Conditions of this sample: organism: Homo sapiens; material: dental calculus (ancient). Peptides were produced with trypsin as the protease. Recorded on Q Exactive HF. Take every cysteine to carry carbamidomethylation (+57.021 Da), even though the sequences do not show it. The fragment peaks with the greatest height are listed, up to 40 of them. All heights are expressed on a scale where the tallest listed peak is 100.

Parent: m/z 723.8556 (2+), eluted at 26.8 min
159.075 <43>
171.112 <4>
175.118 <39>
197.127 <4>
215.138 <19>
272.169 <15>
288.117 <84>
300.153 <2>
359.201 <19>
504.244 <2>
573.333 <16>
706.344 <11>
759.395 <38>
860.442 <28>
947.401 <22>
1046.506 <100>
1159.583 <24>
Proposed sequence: SAQ[Deamidated]IGQ[Deamidated]TGETISPR
Estimated confidence: 99%
PTMs: deamidation on Q3 and deamidation on Q6; Monoisotopic mass: 1445.6998 Da; Precursor error: -2.2 ppm; Explained intensity: 93%; Backbone bonds with an ion: 9 of 13; Order taken from the database: S1-A2, G5-Q6, G8-E9, T10-I11
Fragment matches: 1046.506 (y10+), 288.117 (b3+), 159.075 (b2+), 175.118 (y1+), 759.395 (y7+), 860.442 (y8+), 1159.583 (y11+), 215.138 (int(TI)), 359.201 (y3+), 573.333 (y5+), 272.169 (y2+), 171.112 (int(IG)), 197.127 (int(TI-H2O)), 300.153 (int(Q[Deamidated]IG))